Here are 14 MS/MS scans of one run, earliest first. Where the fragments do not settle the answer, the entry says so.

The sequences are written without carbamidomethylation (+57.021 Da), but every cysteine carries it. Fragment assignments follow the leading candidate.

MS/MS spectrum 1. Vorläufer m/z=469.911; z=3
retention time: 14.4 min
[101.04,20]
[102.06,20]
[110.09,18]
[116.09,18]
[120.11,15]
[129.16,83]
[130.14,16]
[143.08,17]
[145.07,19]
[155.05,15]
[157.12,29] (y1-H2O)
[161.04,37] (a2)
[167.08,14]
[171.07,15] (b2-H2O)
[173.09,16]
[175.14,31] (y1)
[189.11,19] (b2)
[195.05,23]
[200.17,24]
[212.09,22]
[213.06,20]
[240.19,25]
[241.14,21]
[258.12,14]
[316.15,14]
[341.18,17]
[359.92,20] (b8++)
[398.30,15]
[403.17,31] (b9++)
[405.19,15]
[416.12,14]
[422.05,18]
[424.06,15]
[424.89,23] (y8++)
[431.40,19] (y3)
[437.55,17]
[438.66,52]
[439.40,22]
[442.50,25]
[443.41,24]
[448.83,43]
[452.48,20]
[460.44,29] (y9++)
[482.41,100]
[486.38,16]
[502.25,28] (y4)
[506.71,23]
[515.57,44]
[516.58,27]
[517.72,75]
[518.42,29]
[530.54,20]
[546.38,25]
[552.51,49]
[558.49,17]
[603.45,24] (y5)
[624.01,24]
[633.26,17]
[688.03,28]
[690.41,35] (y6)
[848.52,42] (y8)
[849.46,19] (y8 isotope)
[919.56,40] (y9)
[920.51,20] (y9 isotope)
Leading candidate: TSTAQAGTSTAQKR
Confidence: 0.99
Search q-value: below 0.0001

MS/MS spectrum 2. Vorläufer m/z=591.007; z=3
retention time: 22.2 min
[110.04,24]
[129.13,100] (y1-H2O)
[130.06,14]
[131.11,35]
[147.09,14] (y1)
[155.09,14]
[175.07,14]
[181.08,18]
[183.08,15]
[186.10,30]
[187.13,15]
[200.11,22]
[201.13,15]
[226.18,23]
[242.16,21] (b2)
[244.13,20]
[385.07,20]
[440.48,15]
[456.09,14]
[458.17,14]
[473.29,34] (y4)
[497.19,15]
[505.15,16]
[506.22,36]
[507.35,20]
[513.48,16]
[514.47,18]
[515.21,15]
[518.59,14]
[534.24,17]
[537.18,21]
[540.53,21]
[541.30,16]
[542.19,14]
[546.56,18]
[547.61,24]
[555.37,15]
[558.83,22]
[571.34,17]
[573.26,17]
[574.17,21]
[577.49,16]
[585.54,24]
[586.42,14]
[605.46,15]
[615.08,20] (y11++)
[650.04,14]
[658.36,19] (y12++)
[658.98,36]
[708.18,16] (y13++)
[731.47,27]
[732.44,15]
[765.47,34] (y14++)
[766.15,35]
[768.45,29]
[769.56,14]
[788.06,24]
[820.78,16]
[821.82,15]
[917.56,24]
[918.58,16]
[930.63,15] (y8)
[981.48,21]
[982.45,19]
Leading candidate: LQDVSGQLNSKKPTKK
Confidence: 0.99
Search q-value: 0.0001
Taxon: Mus musculus

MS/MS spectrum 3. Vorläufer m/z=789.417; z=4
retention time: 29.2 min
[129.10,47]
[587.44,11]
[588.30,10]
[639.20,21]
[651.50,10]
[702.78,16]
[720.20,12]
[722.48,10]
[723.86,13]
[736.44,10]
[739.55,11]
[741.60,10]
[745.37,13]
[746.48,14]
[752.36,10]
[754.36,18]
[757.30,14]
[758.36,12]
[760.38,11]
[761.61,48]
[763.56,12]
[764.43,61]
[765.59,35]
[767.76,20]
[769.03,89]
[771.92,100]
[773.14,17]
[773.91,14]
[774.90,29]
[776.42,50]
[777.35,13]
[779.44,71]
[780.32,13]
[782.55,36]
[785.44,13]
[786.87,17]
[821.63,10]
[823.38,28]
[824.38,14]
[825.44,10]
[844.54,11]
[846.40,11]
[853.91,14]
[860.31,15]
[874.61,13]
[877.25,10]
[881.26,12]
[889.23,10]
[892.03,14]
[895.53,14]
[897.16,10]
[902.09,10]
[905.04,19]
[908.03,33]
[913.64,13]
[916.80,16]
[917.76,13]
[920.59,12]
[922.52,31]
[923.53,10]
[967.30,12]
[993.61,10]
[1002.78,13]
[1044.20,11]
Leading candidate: none found

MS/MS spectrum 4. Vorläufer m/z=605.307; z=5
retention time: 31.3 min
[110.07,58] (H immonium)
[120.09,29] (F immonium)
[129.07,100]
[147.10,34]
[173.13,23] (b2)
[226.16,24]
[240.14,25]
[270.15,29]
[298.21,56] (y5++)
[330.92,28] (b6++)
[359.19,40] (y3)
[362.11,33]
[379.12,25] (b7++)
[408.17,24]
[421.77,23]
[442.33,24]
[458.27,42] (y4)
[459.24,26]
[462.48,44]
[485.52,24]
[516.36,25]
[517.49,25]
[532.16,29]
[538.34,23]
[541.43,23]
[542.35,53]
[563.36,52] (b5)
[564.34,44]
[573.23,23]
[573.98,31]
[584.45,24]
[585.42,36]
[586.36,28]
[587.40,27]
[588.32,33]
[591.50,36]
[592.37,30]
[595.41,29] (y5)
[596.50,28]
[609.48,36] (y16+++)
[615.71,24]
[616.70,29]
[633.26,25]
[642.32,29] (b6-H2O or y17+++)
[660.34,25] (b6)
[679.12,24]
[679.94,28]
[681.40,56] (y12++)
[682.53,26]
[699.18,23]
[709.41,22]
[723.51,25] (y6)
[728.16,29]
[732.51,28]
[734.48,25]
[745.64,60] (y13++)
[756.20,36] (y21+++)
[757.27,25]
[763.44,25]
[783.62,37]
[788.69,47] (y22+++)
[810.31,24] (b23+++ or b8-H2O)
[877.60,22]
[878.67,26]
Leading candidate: GDKDFPPAAAQVAHQKPHASMDKHVSPR
Confidence: 0.99
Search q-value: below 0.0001
Taxon: Mus musculus

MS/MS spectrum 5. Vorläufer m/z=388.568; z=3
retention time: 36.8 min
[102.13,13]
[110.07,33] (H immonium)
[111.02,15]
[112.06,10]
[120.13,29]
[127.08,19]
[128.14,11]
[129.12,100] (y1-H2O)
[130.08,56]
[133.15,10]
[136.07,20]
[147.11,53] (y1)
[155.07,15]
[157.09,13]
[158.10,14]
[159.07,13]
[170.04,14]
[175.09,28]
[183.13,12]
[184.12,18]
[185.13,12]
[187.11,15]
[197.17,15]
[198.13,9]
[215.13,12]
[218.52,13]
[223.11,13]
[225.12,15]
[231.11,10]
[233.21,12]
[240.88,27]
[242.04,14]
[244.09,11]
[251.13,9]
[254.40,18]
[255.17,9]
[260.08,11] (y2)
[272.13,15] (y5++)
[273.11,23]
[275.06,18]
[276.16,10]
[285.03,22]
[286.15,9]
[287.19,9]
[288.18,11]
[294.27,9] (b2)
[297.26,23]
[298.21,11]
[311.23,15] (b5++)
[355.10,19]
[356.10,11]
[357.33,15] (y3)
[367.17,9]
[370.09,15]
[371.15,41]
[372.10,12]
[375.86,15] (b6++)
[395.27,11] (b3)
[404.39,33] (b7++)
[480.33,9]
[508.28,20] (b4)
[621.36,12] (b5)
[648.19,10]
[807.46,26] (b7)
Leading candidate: HRTLLEGPLK
Confidence: 0.99
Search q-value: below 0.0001
Taxon: Mus musculus

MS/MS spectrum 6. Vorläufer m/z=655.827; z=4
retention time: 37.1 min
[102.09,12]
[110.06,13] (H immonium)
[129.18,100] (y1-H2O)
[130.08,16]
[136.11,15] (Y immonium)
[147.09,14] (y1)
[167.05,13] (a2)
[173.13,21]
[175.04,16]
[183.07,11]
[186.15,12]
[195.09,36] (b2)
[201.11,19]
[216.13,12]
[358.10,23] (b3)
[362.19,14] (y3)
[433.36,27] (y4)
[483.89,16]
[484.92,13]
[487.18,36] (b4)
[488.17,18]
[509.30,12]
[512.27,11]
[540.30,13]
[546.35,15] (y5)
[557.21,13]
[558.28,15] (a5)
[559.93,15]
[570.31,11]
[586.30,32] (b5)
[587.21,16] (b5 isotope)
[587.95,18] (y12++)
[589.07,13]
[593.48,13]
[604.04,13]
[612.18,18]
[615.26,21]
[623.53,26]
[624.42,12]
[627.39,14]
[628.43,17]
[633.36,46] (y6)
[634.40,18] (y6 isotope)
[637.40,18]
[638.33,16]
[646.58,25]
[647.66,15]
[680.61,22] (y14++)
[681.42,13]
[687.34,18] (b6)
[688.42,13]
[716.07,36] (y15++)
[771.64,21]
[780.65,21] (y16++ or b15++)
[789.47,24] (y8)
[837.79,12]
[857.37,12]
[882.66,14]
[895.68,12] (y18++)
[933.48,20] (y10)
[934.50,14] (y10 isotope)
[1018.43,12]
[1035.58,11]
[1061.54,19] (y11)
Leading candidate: GHYEVTGSDDEAGKLQGSGVSLASKK
Confidence: 0.99
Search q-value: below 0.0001
Taxon: Mus musculus

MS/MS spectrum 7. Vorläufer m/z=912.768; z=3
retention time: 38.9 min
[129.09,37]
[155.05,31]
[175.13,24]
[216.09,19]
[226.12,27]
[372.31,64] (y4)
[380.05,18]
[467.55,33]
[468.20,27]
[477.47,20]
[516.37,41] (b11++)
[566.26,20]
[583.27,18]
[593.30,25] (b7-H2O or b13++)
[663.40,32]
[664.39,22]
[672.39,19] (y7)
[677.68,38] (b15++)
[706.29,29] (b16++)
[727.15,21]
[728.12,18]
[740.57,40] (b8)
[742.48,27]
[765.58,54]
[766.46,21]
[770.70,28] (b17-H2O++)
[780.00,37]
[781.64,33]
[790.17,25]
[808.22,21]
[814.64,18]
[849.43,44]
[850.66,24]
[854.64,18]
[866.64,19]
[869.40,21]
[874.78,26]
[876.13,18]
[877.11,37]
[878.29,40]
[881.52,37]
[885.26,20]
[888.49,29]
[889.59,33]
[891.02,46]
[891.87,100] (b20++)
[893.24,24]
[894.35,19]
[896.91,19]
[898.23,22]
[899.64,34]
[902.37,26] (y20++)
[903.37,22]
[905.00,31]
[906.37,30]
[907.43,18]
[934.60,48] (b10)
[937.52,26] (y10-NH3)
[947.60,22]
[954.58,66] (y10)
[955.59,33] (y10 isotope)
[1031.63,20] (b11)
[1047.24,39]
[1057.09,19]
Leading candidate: GGPGERGEHGPPGPAGFPGAPGQNGEPGAK
Confidence: 0.90
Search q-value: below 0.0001
Taxon: Mus musculus

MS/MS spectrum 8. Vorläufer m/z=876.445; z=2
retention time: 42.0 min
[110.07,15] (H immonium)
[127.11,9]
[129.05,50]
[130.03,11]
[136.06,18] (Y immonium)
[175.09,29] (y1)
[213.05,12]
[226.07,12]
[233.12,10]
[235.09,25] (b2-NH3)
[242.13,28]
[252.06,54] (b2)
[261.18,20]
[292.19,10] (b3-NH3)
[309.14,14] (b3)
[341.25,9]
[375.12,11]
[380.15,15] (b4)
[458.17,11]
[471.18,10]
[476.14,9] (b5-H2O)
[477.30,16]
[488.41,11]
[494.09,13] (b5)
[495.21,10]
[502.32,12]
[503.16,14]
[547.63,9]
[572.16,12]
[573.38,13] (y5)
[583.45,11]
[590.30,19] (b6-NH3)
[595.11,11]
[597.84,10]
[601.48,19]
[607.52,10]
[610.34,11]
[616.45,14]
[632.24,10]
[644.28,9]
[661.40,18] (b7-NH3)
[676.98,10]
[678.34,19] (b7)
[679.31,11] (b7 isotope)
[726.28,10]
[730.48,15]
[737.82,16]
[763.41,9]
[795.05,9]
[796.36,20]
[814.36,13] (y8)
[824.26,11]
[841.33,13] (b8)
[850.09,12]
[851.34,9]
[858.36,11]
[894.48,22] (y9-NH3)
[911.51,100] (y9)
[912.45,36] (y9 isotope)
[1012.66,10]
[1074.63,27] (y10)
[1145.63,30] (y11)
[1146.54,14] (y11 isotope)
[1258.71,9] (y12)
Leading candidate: NHGANLAYPPGSTSPIR
Confidence: 0.99
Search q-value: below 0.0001
Taxon: Mus musculus

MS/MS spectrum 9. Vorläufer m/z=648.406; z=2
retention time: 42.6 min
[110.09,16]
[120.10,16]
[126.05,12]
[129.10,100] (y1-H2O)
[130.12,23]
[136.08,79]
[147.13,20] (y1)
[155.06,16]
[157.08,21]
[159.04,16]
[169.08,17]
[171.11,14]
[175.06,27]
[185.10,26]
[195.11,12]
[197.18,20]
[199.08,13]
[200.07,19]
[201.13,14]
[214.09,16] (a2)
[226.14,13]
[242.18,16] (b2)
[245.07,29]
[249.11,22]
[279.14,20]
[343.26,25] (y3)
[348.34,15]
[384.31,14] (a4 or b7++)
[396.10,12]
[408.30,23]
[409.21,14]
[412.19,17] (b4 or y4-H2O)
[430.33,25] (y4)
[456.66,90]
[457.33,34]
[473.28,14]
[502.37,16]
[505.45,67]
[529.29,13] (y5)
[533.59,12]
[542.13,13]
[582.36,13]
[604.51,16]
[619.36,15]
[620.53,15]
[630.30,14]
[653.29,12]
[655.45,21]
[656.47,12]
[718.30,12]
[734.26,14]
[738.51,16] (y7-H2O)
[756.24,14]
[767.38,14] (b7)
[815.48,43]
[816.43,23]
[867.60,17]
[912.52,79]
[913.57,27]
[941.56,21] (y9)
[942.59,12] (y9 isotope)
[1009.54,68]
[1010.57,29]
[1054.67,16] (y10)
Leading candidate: KLLGQQVVSPVK
Confidence: 0.90
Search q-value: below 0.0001
Taxon: Mus musculus

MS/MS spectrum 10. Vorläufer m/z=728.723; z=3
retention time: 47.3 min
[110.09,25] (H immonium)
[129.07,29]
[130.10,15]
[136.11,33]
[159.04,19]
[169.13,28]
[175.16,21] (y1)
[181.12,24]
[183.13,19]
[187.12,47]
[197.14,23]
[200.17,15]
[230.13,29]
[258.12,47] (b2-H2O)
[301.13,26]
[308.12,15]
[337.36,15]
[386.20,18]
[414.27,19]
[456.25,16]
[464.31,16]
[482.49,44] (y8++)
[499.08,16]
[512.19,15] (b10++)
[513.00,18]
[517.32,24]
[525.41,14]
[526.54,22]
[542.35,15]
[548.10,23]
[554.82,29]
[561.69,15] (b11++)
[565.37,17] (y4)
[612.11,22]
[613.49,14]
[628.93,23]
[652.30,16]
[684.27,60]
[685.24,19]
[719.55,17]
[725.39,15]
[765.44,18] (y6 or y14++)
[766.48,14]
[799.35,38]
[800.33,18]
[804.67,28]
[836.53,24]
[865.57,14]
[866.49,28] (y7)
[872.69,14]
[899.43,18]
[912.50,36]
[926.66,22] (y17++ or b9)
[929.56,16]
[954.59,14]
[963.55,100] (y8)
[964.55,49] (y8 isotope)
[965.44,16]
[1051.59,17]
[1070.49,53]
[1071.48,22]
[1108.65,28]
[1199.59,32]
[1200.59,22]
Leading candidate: KFGKHGGTIPVVPTAEFQDR
Confidence: 0.90
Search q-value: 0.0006
Taxon: Mus musculus

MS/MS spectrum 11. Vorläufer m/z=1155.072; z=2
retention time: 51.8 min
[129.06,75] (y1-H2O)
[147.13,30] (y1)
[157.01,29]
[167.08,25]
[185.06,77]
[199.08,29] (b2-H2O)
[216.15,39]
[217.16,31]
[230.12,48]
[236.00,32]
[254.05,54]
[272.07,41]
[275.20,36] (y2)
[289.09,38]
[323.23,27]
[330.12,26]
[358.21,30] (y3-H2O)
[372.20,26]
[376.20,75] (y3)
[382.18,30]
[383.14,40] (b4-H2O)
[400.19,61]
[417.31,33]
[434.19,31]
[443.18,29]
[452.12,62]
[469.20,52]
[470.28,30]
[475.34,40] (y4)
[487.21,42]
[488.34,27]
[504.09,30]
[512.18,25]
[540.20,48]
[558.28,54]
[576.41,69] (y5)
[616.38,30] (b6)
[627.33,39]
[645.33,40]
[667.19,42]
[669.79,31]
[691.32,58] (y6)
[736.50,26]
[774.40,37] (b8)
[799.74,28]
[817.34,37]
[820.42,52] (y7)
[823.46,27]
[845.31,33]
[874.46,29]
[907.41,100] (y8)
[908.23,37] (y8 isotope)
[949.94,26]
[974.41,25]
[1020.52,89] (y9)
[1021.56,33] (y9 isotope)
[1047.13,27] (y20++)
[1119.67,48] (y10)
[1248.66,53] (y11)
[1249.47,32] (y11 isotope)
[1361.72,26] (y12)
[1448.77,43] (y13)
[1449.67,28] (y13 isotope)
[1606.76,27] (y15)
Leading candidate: ESPSSQSASSLEVLSEDTVTKK
Confidence: 0.99
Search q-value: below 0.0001
Taxon: Mus musculus

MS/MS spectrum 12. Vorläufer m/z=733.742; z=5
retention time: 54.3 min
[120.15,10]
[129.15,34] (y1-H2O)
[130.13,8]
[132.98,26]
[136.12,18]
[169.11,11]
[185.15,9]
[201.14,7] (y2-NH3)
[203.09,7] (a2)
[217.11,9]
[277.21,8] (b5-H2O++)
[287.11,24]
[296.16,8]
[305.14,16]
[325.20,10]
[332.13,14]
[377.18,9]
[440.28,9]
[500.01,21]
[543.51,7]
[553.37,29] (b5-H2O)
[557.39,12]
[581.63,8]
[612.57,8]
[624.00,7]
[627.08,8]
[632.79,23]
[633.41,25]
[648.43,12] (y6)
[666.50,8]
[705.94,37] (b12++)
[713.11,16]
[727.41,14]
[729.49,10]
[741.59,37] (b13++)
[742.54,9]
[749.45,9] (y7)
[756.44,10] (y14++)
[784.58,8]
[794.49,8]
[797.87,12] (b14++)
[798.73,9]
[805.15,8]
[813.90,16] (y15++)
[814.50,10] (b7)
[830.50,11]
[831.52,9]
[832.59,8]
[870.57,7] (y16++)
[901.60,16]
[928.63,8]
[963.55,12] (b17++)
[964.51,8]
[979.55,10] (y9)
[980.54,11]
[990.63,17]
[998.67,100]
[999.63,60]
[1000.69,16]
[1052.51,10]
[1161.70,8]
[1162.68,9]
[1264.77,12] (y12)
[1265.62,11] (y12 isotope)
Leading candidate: TEKPDQDRDPIDALSEDLDSCPSTTETSKNTAK
Confidence: 0.90
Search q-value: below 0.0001
Taxon: Mus musculus

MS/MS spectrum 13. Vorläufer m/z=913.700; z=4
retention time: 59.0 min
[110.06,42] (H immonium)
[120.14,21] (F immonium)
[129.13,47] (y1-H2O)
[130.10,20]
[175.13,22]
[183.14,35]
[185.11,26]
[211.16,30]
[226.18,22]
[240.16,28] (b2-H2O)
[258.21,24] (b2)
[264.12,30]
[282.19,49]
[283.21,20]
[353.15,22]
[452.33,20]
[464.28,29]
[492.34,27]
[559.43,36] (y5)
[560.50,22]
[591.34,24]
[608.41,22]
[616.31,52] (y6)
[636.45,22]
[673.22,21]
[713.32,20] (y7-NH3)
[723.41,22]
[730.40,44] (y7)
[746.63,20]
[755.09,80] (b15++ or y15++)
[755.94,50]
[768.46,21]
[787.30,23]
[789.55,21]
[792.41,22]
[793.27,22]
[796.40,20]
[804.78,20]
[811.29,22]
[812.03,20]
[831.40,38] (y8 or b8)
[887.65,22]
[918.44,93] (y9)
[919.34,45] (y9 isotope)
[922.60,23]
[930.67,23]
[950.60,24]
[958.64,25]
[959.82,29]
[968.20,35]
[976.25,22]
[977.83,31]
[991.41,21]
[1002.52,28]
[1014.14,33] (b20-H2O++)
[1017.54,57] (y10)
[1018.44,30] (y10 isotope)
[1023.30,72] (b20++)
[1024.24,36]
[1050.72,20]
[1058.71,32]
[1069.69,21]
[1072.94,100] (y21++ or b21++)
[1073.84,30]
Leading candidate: EKSQDGGEFTSTGLALASHQVPPSPLVSTNGPGEEK
Confidence: 0.90
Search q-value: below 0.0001
Taxon: Mus musculus

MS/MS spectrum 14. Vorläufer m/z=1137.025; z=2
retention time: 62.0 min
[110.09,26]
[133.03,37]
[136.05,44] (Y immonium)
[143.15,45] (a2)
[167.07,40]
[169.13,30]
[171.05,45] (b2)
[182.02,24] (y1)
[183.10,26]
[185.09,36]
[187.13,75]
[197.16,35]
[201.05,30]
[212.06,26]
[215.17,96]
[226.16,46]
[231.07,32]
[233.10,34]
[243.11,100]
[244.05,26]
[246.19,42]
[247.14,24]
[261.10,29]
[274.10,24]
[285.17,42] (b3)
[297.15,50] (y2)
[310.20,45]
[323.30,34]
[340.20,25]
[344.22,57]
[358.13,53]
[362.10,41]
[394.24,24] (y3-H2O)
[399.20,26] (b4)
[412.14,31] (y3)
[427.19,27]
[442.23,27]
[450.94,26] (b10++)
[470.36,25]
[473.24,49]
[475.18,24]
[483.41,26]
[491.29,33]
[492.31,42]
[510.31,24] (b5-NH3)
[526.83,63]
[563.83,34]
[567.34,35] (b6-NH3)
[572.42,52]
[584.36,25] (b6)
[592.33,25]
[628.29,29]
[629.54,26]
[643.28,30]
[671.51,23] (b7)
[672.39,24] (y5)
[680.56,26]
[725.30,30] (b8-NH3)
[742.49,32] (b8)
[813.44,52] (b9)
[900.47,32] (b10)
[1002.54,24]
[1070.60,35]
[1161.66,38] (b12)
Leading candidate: AVNNKGSAASTCILTIEMDDY
Confidence: 0.99
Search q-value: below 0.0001
Taxon: Mus musculus

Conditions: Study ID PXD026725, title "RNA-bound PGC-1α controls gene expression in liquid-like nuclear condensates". Material from Mus musculus was analysed. Enzymatic digestion was performed using trypsin. Fragments were measured at unit resolution, so match them within 0.5 m/z.